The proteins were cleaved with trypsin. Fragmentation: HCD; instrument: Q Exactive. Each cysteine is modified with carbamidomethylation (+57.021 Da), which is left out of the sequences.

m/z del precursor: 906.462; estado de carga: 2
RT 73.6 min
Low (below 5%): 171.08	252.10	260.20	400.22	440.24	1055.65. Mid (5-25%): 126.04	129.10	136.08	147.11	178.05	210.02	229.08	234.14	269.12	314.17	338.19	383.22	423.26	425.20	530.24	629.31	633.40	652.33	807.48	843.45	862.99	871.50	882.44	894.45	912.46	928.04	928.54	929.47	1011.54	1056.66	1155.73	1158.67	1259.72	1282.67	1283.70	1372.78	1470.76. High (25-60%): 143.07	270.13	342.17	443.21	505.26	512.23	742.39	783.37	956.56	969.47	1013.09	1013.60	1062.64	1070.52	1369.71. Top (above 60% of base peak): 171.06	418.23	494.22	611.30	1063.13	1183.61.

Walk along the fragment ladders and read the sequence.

The precursor, m/z 906.462 with charge state 2+, has neutral mass 1810.909 Da.

The y series is read from the C-terminus and starts from water plus a proton (19.018):
y1 147.11: +128.09 = K
y2 234.14: +87.03 = S
y4 418.23: +184.09 = a gap, perhaps P + S
y5 505.26: +87.03 = S
y6 652.33: +147.07 = F
y7 783.37: +131.04 = M
y8 882.44: +99.07 = V
y9 969.47: +87.03 = S
y10 1070.52: +101.05 = T
y11 1183.61: +113.09 = L/I
y12 1282.67: +99.06 = V
y13 1369.71: +87.04 = S
y14 1470.76: +101.05 = T
From the final y ion to the full peptide (MH+): 341.16 = an open gap

b ladder, read from the N-terminal end, beginning with a proton (1.007):
b2 229.08: +228.07 = perhaps N + N
b3 342.17: +113.09 = L/I
b4 443.21: +101.04 = T
b5 530.24: +87.03 = S
b6 629.31: +99.07 = V
b7 742.39: +113.08 = L/I
b8 843.45: +101.06 = T

Sequence with mass gaps: {228.07}LTSVLTSVMFS{184.09}SK. L is written for L/I.

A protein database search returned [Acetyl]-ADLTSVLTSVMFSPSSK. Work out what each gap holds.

228.07 = [Acetyl]-AD (calculated 228.075)
184.09 = PS (calculated 184.085)
The whole peptide comes to 1810.902 Da, against 1810.909 measured.

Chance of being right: 0.99
Peak labels: 147.11 y1, 234.14 y2, 418.23 y4, 505.26 y5, 652.33 y6, 783.37 y7, 882.44 y8, 969.47 y9, 1070.52 y10, 1183.61 y11, 1282.67 y12, 1369.71 y13, 1470.76 y14, 229.08 b2, 342.17 b3, 443.21 b4, 530.24 b5, 629.31 b6, 742.39 b7, 843.45 b8, 129.10 y1-H2O, 400.22 y4-H2O, 425.20 b4-H2O, 512.23 b5-H2O, 611.30 b6-H2O, 912.46 b9-H2O, 1011.54 b10-H2O, 314.17 a3